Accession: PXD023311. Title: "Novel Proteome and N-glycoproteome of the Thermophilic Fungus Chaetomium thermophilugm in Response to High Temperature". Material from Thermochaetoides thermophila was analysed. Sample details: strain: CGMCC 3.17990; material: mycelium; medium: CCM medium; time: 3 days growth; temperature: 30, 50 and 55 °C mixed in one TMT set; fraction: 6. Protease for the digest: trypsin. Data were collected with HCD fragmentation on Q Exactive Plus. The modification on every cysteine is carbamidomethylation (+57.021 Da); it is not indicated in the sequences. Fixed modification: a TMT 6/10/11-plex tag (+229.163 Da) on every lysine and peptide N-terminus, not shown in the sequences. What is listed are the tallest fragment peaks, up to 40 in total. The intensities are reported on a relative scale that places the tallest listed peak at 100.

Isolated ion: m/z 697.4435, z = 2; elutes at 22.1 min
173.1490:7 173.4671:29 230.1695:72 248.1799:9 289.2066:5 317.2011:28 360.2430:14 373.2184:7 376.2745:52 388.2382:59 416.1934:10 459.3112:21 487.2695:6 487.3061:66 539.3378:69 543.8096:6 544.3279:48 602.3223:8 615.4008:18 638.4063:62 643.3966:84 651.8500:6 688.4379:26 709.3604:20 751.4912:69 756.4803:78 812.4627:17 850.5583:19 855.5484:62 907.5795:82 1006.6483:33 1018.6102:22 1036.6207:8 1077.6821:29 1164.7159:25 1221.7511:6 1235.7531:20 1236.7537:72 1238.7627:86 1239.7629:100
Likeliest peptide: SAVGVIVYK
P(correct): 0.99
Formula: C60[13C]8H114N12[15N]2O16 | Intensity explained: 70% | Backbone bonds with an ion: 8 of 8 | Protein match: 60S ribosomal protein l21-like protein (CTHT_0011760, G0S0Z3) | Precursor neutral mass: 1392.872 Da | Residues whose order the peaks leave open: none
Explained peaks: 230.1695 tag ion; 289.2066 a1; 317.2011 b1; 360.2430 a2; 376.2745 y1; 388.2382 b2; 459.3112 a3; 487.3061 b3; 539.3378 y2; 544.3279 b4; 615.4008 a5; 638.4063 y3; 643.3966 b5; 688.4379 parent-H2O^2+; 751.4912 y4; 756.4803 b6; 850.5583 y5; 855.5484 b7; 907.5795 y6; 1006.6483 y7; 1018.6102 b8; 1077.6821 y8